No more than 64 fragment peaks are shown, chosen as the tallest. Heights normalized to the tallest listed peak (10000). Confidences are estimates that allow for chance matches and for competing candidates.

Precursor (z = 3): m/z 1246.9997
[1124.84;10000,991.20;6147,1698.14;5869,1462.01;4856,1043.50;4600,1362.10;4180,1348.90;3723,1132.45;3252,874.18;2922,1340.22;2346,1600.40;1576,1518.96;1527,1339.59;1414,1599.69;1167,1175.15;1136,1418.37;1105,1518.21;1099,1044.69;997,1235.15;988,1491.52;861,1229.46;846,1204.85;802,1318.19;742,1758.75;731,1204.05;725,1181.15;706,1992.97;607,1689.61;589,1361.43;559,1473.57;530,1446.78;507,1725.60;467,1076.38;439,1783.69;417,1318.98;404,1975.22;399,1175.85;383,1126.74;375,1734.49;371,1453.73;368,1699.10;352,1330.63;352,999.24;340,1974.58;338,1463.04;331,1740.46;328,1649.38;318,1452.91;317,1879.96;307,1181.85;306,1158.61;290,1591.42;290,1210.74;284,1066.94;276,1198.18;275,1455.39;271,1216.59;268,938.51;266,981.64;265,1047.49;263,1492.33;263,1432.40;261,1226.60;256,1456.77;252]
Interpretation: ESKPVYLSISC(cam)NLPGLPHPTFSRDPVPFFLAPR
Reliability: secure
Close rivals: -
Modified residues: carbamidomethylation on C11
Elemental formula: C174H264N44O46S
Calculated monoisotopic mass: 3737.9392 Da
Mass error: +10.2 ppm
Precursor neutral mass: 3737.977 Da
Peak annotations: {"y15(2+)": 874.18, "y17(2+)": 991.20, "y9": 1043.50, "y9+i": 1044.69, "y18(2+)": 1047.49, "y20(2+)": 1124.84, "y30(3+)": 1132.45, "y10": 1158.61, "y31(3+)": 1175.15, "y21(2+)": 1181.15, "y22-18(2+) or y22-17(2+)": 1229.46, "y23(2+)": 1318.19, "b24-18(2+)": 1339.59, "b24(2+)": 1348.90, "y24(2+)": 1362.10, "y25(2+)": 1418.37, "b26(2+)": 1446.78, "y26(2+)": 1462.01, "b13-18": 1473.57, "b13": 1491.52, "b13+i": 1492.33, "y27(2+)": 1518.21, "y28(2+)": 1599.69, "y29(2+)": 1649.38, "y30(2+)": 1698.14, "b31(2+)": 1734.49, "b16": 1758.75, "b18": 1992.97}

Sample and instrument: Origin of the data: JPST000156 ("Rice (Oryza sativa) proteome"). The origin of the sample is Oryza sativa. Recorded for this sample: material: undifferentiated cultured cells; extract: tryptic digest; fraction: IEF fraction 5. The sample was digested using trypsin. Instrument used: LTQ Orbitrap. Fragment masses are of low resolution, good to about 0.5 m/z.